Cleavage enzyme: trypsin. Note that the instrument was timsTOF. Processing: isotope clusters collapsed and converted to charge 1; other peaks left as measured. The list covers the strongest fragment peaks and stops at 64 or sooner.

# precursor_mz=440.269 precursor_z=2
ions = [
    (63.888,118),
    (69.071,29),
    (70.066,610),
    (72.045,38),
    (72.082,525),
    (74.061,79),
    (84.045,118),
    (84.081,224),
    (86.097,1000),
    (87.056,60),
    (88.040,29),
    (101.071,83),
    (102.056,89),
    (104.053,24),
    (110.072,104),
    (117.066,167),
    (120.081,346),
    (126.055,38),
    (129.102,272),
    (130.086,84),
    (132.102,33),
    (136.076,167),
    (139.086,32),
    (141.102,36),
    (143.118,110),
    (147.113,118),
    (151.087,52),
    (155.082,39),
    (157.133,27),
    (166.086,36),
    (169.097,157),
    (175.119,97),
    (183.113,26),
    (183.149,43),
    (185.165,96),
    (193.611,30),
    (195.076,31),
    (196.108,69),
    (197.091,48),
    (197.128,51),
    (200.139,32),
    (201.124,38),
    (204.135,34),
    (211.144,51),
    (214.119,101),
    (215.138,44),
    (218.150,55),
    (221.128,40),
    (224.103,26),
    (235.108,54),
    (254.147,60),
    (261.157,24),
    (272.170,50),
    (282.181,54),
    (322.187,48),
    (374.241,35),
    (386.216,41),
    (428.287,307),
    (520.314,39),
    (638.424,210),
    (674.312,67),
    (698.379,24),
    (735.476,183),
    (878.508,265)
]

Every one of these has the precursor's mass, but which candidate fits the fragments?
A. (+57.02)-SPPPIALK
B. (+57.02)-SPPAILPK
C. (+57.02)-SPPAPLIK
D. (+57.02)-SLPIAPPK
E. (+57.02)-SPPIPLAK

E, sequence (+57.02)-SPPIPLAK. The number of matched b and y ions is 3 for A, 3 for B, 3 for C, 2 for D and 5 for E.

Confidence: probable, 90%
Interpreted peaks: 70.07 -> immonium P, 84.08 -> immonium K-NH3, 86.10 -> immonium L/I, 117.07 -> a1, 129.10 -> y1-H2O, 130.09 -> y1-NH3, 147.11 -> y1, 183.15 -> PI-CO internal, 200.14 -> y2-H2O, 201.12 -> y2-NH3, 211.14 -> PI internal, 214.12 -> a2, 218.15 -> y2, 224.10 -> b2-H2O, 282.18 -> PLA internal, 428.29 -> y4, 638.42 -> y6, 735.48 -> y7